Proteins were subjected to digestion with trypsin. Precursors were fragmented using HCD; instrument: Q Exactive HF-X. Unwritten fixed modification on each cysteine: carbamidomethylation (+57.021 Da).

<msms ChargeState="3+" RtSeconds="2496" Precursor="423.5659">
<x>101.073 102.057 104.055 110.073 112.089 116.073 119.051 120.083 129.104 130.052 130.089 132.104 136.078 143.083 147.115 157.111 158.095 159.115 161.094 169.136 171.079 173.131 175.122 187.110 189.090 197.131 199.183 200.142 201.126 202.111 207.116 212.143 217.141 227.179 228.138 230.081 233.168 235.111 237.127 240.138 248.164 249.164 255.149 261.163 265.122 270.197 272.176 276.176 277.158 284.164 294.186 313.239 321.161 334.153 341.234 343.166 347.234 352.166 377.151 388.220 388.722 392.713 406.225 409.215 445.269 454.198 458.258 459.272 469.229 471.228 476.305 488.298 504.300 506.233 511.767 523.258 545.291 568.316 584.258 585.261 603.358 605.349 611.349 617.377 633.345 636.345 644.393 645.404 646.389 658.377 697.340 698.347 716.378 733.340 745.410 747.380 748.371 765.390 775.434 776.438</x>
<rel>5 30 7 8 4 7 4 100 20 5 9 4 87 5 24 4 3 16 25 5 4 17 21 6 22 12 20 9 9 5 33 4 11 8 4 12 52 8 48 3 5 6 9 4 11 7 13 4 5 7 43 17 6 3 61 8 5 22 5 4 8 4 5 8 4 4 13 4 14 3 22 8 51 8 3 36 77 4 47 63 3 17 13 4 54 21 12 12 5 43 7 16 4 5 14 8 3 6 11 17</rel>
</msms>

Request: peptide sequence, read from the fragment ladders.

Neutral precursor mass: 1267.676 Da, from m/z 423.5659 at charge 3+.

y series | from C-terminus | start H2O + H+ (19.018):
y1 147.115: +128.097 = K
y2 294.186: +147.071 = F
y3 409.215: +115.029 = D
y4 523.258: +114.043 = N
y5 636.345: +113.087 = L/I
y6 765.390: +129.045 = E
Interval from the last y ion to the full peptide (MH+): 503.29 = residues left unassigned

b fragments, read from the N-terminus, starting with one proton (1.007):
b2 270.197: +269.190 = a mass that would fit L/I + R
b3 341.234: +71.037 = A
b4 504.300: +163.066 = Y
b5 633.345: +129.045 = E

What the steps support is [gap 269.190]AYELNDFK; they leave the rest open. Read L as L or I.

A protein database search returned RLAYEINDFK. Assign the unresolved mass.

The gap of 269.190 is RL, calculated 269.185.
The whole peptide comes to 1267.656 Da, against 1267.676 measured.

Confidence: confident, 99%
Fragment annotation:
102.06  E immonium
112.09  R-NH3 immonium
120.08  F immonium
129.10  y1-H2O
130.09  y1-NH3
136.08  Y immonium
147.12  y1
270.20  b2
276.18  y2-H2O
277.16  y2-NH3
294.19  y2
313.24  a3
341.23  b3
343.17  int(IND)
377.15  int(NDF)
409.22  y3
476.31  a4
504.30  b4
506.23  y4-NH3
523.26  y4
605.35  a5
633.35  b5
636.35  y5
747.38  y6-H2O
765.39  y6